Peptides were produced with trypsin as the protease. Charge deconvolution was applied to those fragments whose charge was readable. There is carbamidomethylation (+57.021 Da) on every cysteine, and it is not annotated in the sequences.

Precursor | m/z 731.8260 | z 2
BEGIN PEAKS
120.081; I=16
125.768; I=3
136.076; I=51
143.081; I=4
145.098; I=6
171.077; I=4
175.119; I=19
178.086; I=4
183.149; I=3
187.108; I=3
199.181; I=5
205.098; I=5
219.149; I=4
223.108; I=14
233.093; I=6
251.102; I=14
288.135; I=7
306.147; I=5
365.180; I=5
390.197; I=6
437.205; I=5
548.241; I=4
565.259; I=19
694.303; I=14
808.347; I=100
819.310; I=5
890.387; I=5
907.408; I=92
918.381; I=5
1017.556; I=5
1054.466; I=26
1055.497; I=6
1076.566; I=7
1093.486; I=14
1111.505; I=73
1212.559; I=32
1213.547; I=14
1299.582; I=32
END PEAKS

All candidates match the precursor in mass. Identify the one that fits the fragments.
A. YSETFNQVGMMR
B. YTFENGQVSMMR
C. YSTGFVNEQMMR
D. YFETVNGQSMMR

C (YSTGFVNEQMMR). For the b and y ions, the match counts are 5 for A, 3 for B, 11 for C and 3 for D.

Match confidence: 99%
Fragment matches:
immonium F 120.081
immonium Y 136.076
y1 175.119
internal GF 205.098
a2 223.108
b2-18 233.093
b2 251.102
internal TGF-18 288.135
internal TGF 306.147
y3 437.205
y4-17 548.241
y4 565.259
y5 694.303
y6 808.347
y7-17 890.387
y7 907.408
y8 1054.466
y9-18 1093.486
y9 1111.505
y10 1212.559
y11 1299.582